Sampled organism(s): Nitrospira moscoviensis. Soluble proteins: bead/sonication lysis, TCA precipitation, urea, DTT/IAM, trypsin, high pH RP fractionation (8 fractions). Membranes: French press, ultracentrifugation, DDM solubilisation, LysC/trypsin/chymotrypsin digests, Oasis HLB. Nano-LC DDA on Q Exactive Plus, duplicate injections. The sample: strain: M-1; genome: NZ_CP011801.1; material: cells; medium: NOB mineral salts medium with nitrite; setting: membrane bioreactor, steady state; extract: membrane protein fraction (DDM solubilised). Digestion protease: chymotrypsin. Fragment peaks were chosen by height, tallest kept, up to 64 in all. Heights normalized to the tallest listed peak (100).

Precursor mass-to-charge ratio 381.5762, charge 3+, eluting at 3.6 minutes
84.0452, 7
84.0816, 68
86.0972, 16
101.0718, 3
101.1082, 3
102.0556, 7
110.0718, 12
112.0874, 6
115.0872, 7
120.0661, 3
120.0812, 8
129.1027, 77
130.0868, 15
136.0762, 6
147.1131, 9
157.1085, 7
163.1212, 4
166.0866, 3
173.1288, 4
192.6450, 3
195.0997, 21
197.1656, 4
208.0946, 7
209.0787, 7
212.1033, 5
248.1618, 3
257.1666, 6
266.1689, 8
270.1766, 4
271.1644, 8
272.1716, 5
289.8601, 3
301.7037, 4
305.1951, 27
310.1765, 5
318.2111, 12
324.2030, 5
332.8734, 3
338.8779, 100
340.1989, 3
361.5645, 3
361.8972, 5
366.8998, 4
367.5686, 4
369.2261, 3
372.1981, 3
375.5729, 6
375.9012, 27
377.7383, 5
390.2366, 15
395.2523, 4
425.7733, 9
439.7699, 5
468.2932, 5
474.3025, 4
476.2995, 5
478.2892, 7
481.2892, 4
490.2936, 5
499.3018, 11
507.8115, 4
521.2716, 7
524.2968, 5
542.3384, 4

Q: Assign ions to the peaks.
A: 129.1027 is y1-H2O, 84.0816 is imm K-NH3, 375.9012 is precursor-NH3(3+), 390.2366 is b6-NH3(2+), 130.0868 is y1-NH3, 147.1131 is y1, 271.1644 is b4(2+), 157.1085 is b2(2+), 84.0452 is imm E-H2O, 102.0556 is imm E, 375.5729 is precursor-H2O(3+), 112.0874 is imm R-NH3, 439.7699 is b7-NH3(2+), 490.2936 is b8-NH3(2+), 524.2968 is b4-NH3, 301.7037 is y5(2+), 395.2523 is b3-NH3, 101.1082 is imm K, 248.1618 is y2

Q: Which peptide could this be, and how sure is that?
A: RRVEVRVTK (0.98)

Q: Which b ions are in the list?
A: b2 and b4.

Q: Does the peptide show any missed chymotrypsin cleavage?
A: No.